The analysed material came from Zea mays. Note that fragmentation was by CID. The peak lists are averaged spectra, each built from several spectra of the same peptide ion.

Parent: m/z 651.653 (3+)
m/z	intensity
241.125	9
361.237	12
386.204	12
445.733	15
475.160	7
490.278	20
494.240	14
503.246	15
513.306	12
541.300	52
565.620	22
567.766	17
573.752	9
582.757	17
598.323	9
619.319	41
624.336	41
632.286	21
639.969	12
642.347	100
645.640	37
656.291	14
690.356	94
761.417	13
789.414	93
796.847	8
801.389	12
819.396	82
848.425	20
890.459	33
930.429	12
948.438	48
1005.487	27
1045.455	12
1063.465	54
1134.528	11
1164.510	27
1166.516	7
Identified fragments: y3 +LTK 361.237; y4 +E 490.278; y5 +E 619.319; y6 +A 690.356; y7 +E 819.396; y8 +E 948.438; y9 +D 1063.465; y10 +T 1164.510; y10++ 582.757; y11++ +F 656.291; b5 541.300; b6 +T 642.347; b7 +F 789.414; b8 +T 890.459; b8++ 445.733; b9 +D 1005.487; b9++ 503.246; b10 +E 1134.528; b10++ 567.766; b11++ +E 632.286; b14++ +AEE 796.847; y7-H2O 801.389; y8-H2O 930.429; y9-H2O 1045.455; y10-H2O++ 573.752; b2-NH3 241.125; b6-H2O 624.336; b7-H2O++ 386.204; b9-H2O++ 494.240; a5 513.306; a7 761.417; precursor-H2O+++ 645.640; internal TDEE 475.160
Putative IDs:
1. TRPSVTFTDEEAEELTK: 99%
PTMs: none
Calculated mass: 1951.9375 Da
Intensity explained: 93%
Bond coverage: 10 of 16
Order not fixed by the main ion series: T1-V5, L15-K17